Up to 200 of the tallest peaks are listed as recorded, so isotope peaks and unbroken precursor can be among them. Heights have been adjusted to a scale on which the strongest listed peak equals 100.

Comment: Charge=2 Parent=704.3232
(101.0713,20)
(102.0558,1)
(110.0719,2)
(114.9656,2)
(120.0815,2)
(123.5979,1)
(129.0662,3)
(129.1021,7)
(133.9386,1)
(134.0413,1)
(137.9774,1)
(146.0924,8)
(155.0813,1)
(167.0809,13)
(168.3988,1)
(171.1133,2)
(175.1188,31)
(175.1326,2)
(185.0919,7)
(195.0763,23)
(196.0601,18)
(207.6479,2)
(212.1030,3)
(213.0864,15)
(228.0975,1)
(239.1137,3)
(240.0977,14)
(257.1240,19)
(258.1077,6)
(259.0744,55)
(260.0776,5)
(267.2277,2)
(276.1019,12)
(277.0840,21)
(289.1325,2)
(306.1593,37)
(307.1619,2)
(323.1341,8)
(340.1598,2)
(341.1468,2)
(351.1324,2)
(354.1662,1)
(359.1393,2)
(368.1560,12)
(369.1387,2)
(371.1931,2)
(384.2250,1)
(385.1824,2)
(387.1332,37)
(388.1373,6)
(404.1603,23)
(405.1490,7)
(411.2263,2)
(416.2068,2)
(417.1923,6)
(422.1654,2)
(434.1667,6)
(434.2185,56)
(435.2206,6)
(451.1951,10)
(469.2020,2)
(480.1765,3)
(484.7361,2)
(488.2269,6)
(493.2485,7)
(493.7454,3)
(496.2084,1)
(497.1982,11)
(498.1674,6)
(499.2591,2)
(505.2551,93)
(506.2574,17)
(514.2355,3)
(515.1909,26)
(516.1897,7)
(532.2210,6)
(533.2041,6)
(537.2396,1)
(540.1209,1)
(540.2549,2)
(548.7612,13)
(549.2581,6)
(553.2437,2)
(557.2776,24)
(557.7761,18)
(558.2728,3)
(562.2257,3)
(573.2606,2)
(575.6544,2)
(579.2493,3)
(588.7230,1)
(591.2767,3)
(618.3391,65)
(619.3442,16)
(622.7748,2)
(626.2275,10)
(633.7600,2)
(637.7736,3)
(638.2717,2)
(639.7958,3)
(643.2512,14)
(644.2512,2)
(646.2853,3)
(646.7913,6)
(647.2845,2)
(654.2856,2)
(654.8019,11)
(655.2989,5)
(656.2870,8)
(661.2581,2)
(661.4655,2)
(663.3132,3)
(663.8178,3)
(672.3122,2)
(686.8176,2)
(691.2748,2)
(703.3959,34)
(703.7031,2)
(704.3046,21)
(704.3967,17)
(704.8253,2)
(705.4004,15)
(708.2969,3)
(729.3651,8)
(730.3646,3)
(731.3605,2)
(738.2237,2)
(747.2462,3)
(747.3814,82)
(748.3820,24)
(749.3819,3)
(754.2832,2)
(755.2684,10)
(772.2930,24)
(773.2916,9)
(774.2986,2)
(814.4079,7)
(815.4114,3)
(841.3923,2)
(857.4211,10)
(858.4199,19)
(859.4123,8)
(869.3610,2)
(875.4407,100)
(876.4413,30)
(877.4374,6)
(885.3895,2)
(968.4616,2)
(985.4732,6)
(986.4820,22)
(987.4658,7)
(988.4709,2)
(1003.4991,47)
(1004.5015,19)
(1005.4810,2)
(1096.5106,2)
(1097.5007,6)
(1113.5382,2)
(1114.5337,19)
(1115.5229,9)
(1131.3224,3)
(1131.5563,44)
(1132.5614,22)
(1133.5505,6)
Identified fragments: {"875.44": "y7", "505.26": "y4", "747.38": "y6", "618.34": "y5", "434.22": "y3", "259.07": "b2-H2O", "1003.50": "y8", "1131.56": "y9", "306.16": "y2", "387.13": "b3-H2O", "175.12": "y1", "876.44": "y7 iso1", "515.19": "b4-H2O", "748.38": "y6 iso1", "557.28": "y9-H2O++", "772.29": "b6-H2O", "404.16": "int(M(ox)QQ)", "1132.56": "y9 iso1", "277.08": "b2", "101.07": "immonium Q", "1114.53": "y9-NH3", "1004.50": "y8 iso1", "257.12": "int(QQ)", "858.42": "y7-NH3", "557.78": "y9-H2O++ iso1", "506.26": "y4 iso1", "619.34": "y5 iso1", "213.09": "b2-CH4SO", "643.25": "b5-H2O", "240.10": "int(QE-H2O)", "276.10": "int(M(ox)Q)", "773.29": "b6-H2O iso1", "729.37": "y6-H2O", "516.19": "b4-H2O iso1", "493.25": "y8-H2O++", "435.22": "y3 iso1", "877.44": "y7 iso2", "533.20": "b4", "532.22": "int(M(ox)QQQ)", "258.11": "int(QE)", "417.19": "y3-NH3", "488.23": "y4-NH3", "388.14": "b3-H2O iso1", "260.08": "b2-H2O iso1", "639.80": "y10++", "493.75": "y8-H2O++ iso1", "749.38": "y6 iso2", "558.27": "y9-H2O++ iso2", "730.36": "y6-H2O iso1", "644.25": "b5-H2O iso1", "371.19": "int(QEL)", "661.26": "b5", "416.21": "y3-H2O", "1113.54": "y9-H2O", "307.16": "y2 iso1", "341.15": "b3-CH4SO", "774.30": "b6-H2O iso2", "469.20": "b4-CH4SO", "289.13": "y2-NH3", "385.18": "int(QQQ)", "102.06": "a1"}
Putative IDs:
- EM(ox)QQQELAQMR, probability 0.99
Elemental formula: C55H94N18O21S2 | Monoisotopic mass: 1406.6282 Da | Intensity explained: 69% | Bond coverage: 10 of 10 | Observed mass: 1406.632 Da | Order taken from the database: none

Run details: Source species: Homo sapiens. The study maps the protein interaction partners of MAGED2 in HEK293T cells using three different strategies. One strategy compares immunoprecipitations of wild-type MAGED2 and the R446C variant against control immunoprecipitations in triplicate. The sample: strain: HEK293T; material: cells. Proteolysis: trypsin. The data were collected using HCD fragmentation.